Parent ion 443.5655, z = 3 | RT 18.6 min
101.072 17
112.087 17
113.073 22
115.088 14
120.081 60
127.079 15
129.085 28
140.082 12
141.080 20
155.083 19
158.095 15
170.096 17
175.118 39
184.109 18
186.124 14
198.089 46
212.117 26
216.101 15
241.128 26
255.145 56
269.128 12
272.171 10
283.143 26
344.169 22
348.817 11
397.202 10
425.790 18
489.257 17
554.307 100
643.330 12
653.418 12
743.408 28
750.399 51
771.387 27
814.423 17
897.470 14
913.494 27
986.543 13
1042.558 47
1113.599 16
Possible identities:
* GGTAGAFGRPGGAPR | probable, 90%
Modifications: none
Molecular formula: C56H89N21O17
Theoretical neutral mass: 1327.6745 Da
Precursor mass error: +0.1 ppm
Matched intensity: 55%
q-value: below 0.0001
Protein's organism: Corynebacterium glutamicum
Assigned peaks: R-NH3 immonium = 112.087 | F immonium = 120.081 | int PG = 155.083 | y1-NH3 = 158.095 | y1 = 175.118 | b3-H2O = 198.089 | b3 = 216.101 | y2-NH3 = 255.145 | b4-H2O = 269.128 | y2 = 272.171 | int PGGA = 283.143 | y6 = 554.307 | y8-NH3 = 750.399 | y9-NH3 = 897.470 | y11 = 1042.558 | y12 = 1113.599

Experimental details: The sample was sourced from Corynebacterium glutamicum ATCC 13032. The sample: strain: ATCC 13032; genotype: wild type; material: cells; medium: glucose minimal medium; time: late exponential phase; treatment: regular iron; dose: 36 µM iron. Proteins were subjected to digestion with trypsin. Measured on TripleTOF 6600.